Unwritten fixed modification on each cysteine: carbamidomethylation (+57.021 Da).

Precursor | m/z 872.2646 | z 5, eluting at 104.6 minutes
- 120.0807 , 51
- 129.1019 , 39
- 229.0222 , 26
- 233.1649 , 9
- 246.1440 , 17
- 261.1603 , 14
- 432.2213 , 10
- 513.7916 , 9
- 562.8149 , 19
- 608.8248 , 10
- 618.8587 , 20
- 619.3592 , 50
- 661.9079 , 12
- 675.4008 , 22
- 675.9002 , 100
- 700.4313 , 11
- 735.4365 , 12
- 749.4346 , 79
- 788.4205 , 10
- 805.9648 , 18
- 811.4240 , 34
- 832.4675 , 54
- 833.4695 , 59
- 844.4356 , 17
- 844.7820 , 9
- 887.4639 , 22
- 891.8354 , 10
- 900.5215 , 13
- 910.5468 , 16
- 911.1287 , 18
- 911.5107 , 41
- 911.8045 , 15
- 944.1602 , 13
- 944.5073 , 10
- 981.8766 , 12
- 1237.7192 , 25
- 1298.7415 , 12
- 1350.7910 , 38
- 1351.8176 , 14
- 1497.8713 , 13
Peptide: KLSPTDNLPRGSRAHITLGCAADVEAVQTGLDLLEILRQE
Certainty: 60%
Close rivals: other (confidence 40%)
Precursor neutral mass: 4356.287 Da
Peak annotations:
ion	m/z
y3	432.2213
y7	900.5215
y11	1298.7415
b23^3+	811.4240
b24^3+	844.4356
b25^3+	887.4639
b26^3+	911.1287
b27^3+	944.1602

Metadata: Taxonomy: Homo sapiens. The sample: material: frontal cortex; clinical group: Alzheimer's disease. Enzyme: Lys-N. Fragmentation: HCD; instrument: Orbitrap Eclipse.